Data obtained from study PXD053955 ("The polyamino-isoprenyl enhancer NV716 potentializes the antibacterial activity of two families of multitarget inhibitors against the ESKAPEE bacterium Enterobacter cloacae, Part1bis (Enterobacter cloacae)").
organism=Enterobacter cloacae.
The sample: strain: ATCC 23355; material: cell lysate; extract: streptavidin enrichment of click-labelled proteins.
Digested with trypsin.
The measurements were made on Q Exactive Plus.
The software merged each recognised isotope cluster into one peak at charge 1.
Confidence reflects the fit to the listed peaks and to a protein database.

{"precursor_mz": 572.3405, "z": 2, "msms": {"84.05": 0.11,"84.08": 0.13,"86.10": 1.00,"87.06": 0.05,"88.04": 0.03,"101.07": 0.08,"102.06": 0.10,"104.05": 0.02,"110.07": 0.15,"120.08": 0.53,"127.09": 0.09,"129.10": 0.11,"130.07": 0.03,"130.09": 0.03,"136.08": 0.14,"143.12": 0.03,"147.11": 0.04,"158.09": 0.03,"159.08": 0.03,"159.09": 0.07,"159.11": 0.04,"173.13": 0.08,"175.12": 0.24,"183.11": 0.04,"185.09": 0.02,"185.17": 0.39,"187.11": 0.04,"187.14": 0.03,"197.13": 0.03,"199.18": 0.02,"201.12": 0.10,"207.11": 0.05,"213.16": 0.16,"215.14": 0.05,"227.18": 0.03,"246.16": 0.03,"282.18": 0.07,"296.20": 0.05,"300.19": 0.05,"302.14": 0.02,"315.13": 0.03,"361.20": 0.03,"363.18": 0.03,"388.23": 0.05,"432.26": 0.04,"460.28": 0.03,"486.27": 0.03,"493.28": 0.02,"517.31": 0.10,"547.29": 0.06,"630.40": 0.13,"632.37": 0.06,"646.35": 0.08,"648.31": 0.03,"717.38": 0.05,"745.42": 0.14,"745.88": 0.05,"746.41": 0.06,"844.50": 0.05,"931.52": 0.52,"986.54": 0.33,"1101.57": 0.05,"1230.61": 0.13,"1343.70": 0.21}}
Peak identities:
m/z 175.12: y1
m/z 517.31: y5
m/z 630.40: y6
m/z 745.42: y7
m/z 931.52: y9
m/z 213.16: b2
m/z 300.19: b3
m/z 158.09: y1-NH3
m/z 282.18: b3-H2O
m/z 185.17: a2
m/z 159.11: internal SV-CO
m/z 173.13: internal LS-CO
m/z 183.11: internal LS-H2O
m/z 187.11: internal SV
m/z 187.14: internal LT-CO
m/z 197.13: internal LT-H2O
m/z 201.12: internal LS
m/z 215.14: internal LT
m/z 302.14: internal SVD
m/z 86.10: imm. L/I
m/z 88.04: imm. D
Best candidate: VLSVDLGALTR (confident)
Modified residues: none | Precursor mass error: +0.5 ppm | Neutral mass: 1142.666 Da